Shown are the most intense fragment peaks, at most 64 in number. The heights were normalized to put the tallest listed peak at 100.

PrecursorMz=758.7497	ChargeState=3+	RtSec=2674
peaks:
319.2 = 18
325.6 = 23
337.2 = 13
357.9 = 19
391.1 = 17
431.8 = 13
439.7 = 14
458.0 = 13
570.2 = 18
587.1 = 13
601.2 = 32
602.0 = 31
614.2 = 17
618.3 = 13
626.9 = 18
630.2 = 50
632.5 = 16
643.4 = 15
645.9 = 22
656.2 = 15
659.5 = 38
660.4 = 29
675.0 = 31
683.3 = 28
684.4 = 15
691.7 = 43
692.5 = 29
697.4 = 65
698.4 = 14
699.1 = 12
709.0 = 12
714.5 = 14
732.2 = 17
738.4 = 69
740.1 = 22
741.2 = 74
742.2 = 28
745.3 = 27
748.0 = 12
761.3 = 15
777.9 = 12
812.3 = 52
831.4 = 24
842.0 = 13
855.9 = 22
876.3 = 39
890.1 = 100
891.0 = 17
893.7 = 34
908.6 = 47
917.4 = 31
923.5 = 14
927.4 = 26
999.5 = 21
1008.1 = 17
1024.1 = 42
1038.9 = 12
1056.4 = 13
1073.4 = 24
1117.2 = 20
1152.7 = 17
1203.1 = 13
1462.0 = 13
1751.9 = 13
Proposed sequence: AIQKEIEDKLSEEMLSGLIK
Confidence: good, 90%
Elemental formula: C99H172N24O34S; Calculated monoisotopic mass: 2273.2188 Da; Precursor mass error: +3.7 ppm; Intensity explained: 28%; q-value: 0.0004; Protein: ATP-dependent Clp protease ATP-binding subunit ClpC (C8U37_12244, A0A2T5IC84); Protein positions: 775-794; Taxon: Trichococcus patagoniensis; Measured neutral mass: 2273.227 Da
Peak labels: y6 (630.2); y7 +M (761.3); y8 +E (890.1); y13++ (732.2); y16++ +EIE (917.4); y18+++ +QK (697.4); b5 (570.2); b6 +I (683.3); b7 +E (812.3); b8 +D (927.4); b18++ (1008.1); b6 iso1 (684.4); y8 iso1 (891.0)

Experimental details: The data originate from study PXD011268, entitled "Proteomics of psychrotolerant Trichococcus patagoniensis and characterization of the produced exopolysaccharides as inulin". Taxon: Trichococcus patagoniensis. Conditions of this sample: strain: DSM 18806T; material: cells; treatment: growth at 30 °C; extract: French press lysate, in-gel tryptic digest; fraction: gel slice a. Digestion: trypsin. The instrument was LTQ Orbitrap, and the fragmentation method was CID. Fragment tolerance: 0.5 m/z.